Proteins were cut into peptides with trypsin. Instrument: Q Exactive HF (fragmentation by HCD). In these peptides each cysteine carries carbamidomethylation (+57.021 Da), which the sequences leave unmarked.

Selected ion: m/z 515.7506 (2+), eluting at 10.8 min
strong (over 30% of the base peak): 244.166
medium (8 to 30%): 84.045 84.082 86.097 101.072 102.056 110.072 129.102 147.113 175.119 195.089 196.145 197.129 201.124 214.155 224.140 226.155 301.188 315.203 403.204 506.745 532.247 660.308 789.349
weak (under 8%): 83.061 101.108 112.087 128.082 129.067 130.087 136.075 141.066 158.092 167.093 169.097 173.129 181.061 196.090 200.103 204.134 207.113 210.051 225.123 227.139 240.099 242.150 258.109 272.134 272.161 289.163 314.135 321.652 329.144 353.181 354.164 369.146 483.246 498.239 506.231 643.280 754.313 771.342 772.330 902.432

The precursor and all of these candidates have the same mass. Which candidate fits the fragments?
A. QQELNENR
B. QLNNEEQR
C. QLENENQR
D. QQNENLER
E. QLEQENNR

The answer is QLEQENNR, option E.

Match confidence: 0.99
Peak identities:
84.045: E-18 immonium
86.097: L/I immonium
101.072: a1
102.056: E immonium
112.087: R-17 immonium
158.092: y1-17
175.119: y1
214.155: a2
224.140: b2-18
225.123: b2-17
242.150: b2
272.134: y2-17
289.163: y2
321.652: y5-18^2+
353.181: b3-18
354.164: b3-17
403.204: y3
506.745: p-18^2+
532.247: y4
643.280: y5-17
660.308: y5
771.342: y6-18
789.349: y6
902.432: y7